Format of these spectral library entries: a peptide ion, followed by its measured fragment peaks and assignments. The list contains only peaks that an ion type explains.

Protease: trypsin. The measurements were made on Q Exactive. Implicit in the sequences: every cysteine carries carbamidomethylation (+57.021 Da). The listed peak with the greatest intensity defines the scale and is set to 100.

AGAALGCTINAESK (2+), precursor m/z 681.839
129.066 13 b2
129.102 8 y1-H2O
130.086 3 y1-NH3
147.113 6 y1
157.134 6 int AL-CO
185.129 3 int AL
186.087 2 int NA
200.103 56 b3
234.145 13 y2
242.151 3 int ALG
243.146 23 a4
271.140 30 b4
301.097 2 int GCT-H2O
313.187 7 int GAAL
315.130 2 int NAE
319.108 3 int GCT
345.178 5 y3-H2O
356.230 11 a5
363.189 5 y3
384.225 4 b5
400.219 2 int TINA
434.226 11 y4
531.242 5 y5-NH3
548.268 27 y5
661.353 14 y6
762.399 17 y7
922.433 21 y8
961.447 2 y9-H2O
962.432 7 y9-NH3
979.453 100 y9
1075.513 2 y10-NH3
1092.536 23 y10
1163.581 3 y11
P(correct): 0.99

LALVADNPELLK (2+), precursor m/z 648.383
129.103 24 y1-H2O
130.087 19 y1-NH3
147.113 23 y1
157.134 52 a2
185.129 92 b2
260.198 5 y2
284.196 6 int ALV
298.212 27 b3
301.114 5 int ADN
340.188 23 int PEL
341.146 5 int NPE
373.280 9 y3
453.268 5 int PELL
599.381 28 y5
713.420 13 y6
828.436 8 y7
899.478 100 y8
998.545 33 y9
P(correct): 0.99

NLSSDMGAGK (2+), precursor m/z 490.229
104.053 5 imm(M)
129.102 42 y1-H2O
130.086 20 y1-NH3
147.113 26 y1
186.123 14 y2-H2O
200.139 100 a2
204.134 20 y2
211.107 9 b2-NH3
228.133 13 b2
257.159 6 y3-H2O
258.143 10 y3-NH3
272.086 3 int SSD-H2O
275.171 16 y3
290.097 6 int SSD
332.191 28 y4
463.231 17 y5
578.261 6 y6
665.290 8 y7
752.324 45 y8
P(correct): 0.99

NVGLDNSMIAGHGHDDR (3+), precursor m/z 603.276
104.053 4 imm(M)
110.071 11 imm(H)
143.117 31 int GL-CO
171.113 11 int GL
175.118 29 y1
186.123 100 a2
195.087 4 int GH
197.091 8 b2-NH3
202.081 6 int NS
214.118 31 b2
219.078 2 int SM
230.076 12 int DN
254.113 3 b3-NH3
271.138 5 b3
273.119 2 y2-NH3
286.138 4 int GLD
290.145 36 y2
299.097 9 int DNS-H2O
317.109 9 int DNS
333.121 2 int NSM
405.171 7 y3
432.689 4 y8²⁺
447.174 3 int HGHD
542.230 6 y4
554.754 2 y10²⁺
582.231 3 y5-NH3
599.251 25 y5
655.284 2 y12²⁺
736.306 15 y6
793.332 37 y7
847.346 2 y8-NH3
864.367 61 y8
977.452 40 y9
1108.484 14 y10
1195.509 10 y11
1309.550 2 y12
1424.582 4 y13
1577.664 3 y15-NH3
P(correct): 0.99

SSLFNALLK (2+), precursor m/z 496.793
84.081 6 imm(K-NH3)
86.097 100 imm(L/I)
120.081 20 imm(F)
129.103 10 y1-H2O
130.087 6 y1-NH3
147.076 16 a2
147.113 13 y1
157.061 3 b2-H2O
173.129 10 int SL-CO
175.072 10 b2
185.129 3 int AL
186.088 3 int NA
201.124 6 int SL
233.165 9 int LF-CO
260.197 10 y2
261.160 2 int LF
262.119 6 int FN
270.144 7 b3-H2O
299.172 9 int NAL
333.156 21 int FNA
373.282 5 y3
375.203 5 int LFN
412.256 4 int NALL
444.318 4 y4
446.239 13 int LFNA
488.285 4 precursor-NH3²⁺
558.362 18 y5
705.430 51 y6
818.515 11 y7
P(correct): 0.85
Could also be: SSLFNAILK (confidence 0.15)